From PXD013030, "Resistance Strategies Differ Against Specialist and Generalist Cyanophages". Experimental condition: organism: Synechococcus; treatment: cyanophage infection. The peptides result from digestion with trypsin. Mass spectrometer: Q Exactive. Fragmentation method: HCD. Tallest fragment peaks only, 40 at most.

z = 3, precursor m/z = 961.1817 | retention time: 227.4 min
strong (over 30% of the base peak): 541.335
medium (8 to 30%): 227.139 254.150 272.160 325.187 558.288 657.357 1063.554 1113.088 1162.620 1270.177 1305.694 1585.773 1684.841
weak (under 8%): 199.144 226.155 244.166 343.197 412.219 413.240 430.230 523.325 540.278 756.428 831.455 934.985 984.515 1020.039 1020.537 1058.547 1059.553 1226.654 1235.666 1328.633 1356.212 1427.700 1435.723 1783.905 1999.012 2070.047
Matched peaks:
int(VV): 199.144
a2: 244.166
b2-H2O: 254.150
b2: 272.160
b3-H2O: 325.187
b3: 343.197
b4-H2O: 412.219
int(EVLA): 413.240
b4: 430.230
y5-H2O: 523.325
b5-H2O: 540.278
y5: 541.335
b5: 558.288
b6: 657.357
b7: 756.428
y17²⁺: 934.985
y18²⁺: 984.515
y19²⁺: 1020.039
y19²⁺ M+1: 1020.537
y20²⁺: 1063.554
y21²⁺: 1113.088
y22²⁺: 1162.620
y23²⁺: 1226.654
y24²⁺: 1270.177
y25²⁺: 1305.694
y26²⁺: 1356.212
Best match: (cam)-LTASQVVSAVGEVLAERDTEIDPPLSK (uncertain, 40%)
Measured neutral mass: 2880.523 Da